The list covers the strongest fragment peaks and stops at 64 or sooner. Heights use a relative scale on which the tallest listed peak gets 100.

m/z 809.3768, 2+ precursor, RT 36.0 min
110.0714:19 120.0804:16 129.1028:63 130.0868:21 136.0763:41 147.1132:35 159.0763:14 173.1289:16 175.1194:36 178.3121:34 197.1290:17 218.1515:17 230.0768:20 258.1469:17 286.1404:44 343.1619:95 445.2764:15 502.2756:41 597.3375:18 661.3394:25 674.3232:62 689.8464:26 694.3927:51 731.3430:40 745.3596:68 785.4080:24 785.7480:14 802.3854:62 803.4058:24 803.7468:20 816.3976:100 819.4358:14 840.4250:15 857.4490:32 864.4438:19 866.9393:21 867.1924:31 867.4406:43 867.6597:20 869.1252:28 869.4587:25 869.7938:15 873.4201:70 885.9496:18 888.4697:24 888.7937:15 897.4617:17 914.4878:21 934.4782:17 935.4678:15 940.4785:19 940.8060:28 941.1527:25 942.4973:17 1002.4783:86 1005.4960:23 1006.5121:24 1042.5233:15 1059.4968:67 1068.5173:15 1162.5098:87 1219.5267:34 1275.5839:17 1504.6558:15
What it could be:
1. IGD(cam)LC(cam)WAAGDQQAR - 60%
2. (cam)-IGDLC(cam)WAAGDQQAR - 10%
Observed mass: 1616.739 Da
Explained peaks for the first candidate:
110.0714 19 n/a
120.0804 16 n/a
129.1028 63 n/a
130.0868 21 n/a
136.0763 41 n/a
147.1132 35 n/a
159.0763 14 n/a
173.1289 16 n/a
175.1194 36 y1
178.3121 34 n/a
197.1290 17 n/a
218.1515 17 n/a
230.0768 20 n/a
258.1469 17 n/a
286.1404 44 n/a
343.1619 95 b3
445.2764 15 n/a
502.2756 41 y4
597.3375 18 n/a
661.3394 25 n/a
674.3232 62 y6
689.8464 26 n/a
694.3927 51 n/a
731.3430 40 n/a
745.3596 68 y7
785.4080 24 n/a
785.7480 14 n/a
802.3854 62 n/a
803.4058 24 n/a
803.7468 20 n/a
816.3976 100 y8
819.4358 14 n/a
840.4250 15 n/a
857.4490 32 n/a
864.4438 19 n/a
866.9393 21 n/a
867.1924 31 n/a
867.4406 43 n/a
867.6597 20 n/a
869.1252 28 n/a
869.4587 25 n/a
869.7938 15 n/a
873.4201 70 n/a
885.9496 18 n/a
888.4697 24 n/a
888.7937 15 n/a
897.4617 17 n/a
914.4878 21 n/a
934.4782 17 n/a
935.4678 15 n/a
940.4785 19 n/a
940.8060 28 n/a
941.1527 25 n/a
942.4973 17 n/a
1002.4783 86 y9
1005.4960 23 n/a
1006.5121 24 n/a
1042.5233 15 n/a
1059.4968 67 n/a
1068.5173 15 n/a
1162.5098 87 y10
1219.5267 34 n/a
1275.5839 17 y11
1504.6558 15 y13

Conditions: Digestion was done with trypsin. Instrument: Orbitrap Fusion Lumos; fragmentation: HCD.